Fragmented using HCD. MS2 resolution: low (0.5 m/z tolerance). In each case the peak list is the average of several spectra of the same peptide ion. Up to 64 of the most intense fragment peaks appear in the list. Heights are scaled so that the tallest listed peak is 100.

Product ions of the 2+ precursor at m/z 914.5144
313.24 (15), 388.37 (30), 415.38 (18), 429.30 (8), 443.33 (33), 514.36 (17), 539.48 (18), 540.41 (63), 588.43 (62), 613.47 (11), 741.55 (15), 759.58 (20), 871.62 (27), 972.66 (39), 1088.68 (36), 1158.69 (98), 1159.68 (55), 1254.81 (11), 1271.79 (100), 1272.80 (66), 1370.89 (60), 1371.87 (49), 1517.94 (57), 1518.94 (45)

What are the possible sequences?
1) NPVFVLADTLAVEALQK (confidence 99%)

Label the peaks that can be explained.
{"388.37": "y3 +LQK", "588.43": "y5 +EA", "871.62": "y8 +LAV", "972.66": "y9 +T", "1158.69": "y11 +AD", "1271.79": "y12 +L", "1370.89": "y13 +V", "1517.94": "y14 +F", "759.58": "y14²⁺", "741.55": "b7", "1254.81": "y12-NH3", "539.48": "b5-H2O", "540.41": "b5-NH3", "1159.68": "y11 iso1", "1272.80": "y12 iso1", "1371.87": "y13 iso1", "1518.94": "y14 iso1"}

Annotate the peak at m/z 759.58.
The ion observed at m/z 759.58 is y14²⁺. It represents the last 14 residues (FVLADTLAVEALQK), charge 2+.

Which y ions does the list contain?
y3, y5, y8, y9, y11, y12, y13 and y14.

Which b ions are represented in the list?
b7.

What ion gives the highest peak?
At m/z 1271.79 the ion is y12, which denotes the last 12 residues (LADTLAVEALQK), charge 1+.